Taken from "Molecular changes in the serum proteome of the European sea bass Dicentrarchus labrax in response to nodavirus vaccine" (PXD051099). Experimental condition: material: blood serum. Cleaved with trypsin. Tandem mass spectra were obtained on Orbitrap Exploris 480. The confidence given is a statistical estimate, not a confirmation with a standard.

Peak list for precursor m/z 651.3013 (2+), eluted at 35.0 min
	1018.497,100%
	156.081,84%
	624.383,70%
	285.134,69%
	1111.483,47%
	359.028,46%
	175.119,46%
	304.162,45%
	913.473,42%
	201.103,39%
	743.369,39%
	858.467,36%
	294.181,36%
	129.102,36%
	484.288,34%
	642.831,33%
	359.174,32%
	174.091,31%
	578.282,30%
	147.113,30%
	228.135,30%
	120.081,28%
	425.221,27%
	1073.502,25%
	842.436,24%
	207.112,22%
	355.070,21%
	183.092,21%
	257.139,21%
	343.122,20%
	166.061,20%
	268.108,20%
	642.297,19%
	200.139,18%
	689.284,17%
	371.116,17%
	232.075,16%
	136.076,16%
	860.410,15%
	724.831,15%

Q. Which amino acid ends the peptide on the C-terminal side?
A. Lysine, written K.

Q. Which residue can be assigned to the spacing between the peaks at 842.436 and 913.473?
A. Observed 71.037, residue mass 71.037, matched to alanine (A).

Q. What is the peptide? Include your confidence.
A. [+42.0106]-WC[+57.0215]AVGHAETTK (fairly confident, 85%)

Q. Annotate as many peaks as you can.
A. 147.11 y1 | 743.37 y7 | 842.44 y8 | 913.47 y9 | 1073.50 y10 | 129.10 y1-H2O | 371.12 b2-H2O | 201.10 a1 | 642.30 p-H2O 2+

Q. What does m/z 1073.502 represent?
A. m/z 1073.502: y10, the last 10 residues (CAVGHAETTK), charge 1+.

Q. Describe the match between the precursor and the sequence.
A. Since the calculated m/z is 651.3008, the error works out to +0.8 ppm.

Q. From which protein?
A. Serotransferrin (A0A8C4EL87), residues 374 to 384 (shared; other genes: 6).

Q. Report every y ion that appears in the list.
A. y1, y7, y8, y9 and y10.